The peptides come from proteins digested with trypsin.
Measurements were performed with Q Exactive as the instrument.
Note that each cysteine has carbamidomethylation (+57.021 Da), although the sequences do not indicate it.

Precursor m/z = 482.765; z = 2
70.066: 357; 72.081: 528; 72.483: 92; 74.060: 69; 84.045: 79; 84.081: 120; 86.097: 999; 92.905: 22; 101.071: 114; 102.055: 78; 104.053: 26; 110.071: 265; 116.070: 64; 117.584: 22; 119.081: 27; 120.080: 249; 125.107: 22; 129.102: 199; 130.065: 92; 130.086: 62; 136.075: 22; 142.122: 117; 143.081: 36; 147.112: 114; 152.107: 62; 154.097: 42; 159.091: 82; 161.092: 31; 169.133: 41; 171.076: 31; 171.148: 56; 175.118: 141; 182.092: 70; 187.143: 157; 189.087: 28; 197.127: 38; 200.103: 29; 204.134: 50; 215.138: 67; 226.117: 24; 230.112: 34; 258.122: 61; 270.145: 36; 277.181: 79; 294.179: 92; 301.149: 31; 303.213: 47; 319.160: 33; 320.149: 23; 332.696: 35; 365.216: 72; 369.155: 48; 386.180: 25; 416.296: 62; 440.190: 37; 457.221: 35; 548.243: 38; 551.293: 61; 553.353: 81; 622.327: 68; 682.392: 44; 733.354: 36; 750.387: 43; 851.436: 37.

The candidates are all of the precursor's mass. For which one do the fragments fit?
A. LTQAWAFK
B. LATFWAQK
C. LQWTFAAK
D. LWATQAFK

Answer: A
Count the b and y ions that match: 8 for A, 2 for B, 2 for C and 4 for D.

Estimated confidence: almost certain
Fragment matches:
| m/z | ion |
|---|---|
| 147.112 | y1 |
| 294.179 | y2 |
| 365.216 | y3 |
| 551.293 | y4 |
| 622.327 | y5 |
| 750.387 | y6 |
| 851.436 | y7 |
| 215.138 | b2 |
| 129.102 | y1-H2O |
| 130.086 | y1-NH3 |
| 197.127 | b2-H2O |
| 187.143 | a2 |
| 301.149 | int. TQA |
| 386.180 | int. QAW |
| 74.060 | imm(T) |
| 84.045 | imm(Q-NH3) |
| 84.081 | imm(K-NH3) |
| 86.097 | imm(L/I) |
| 101.071 | imm(Q) |
| 120.080 | imm(F) |
| 159.091 | imm(W) |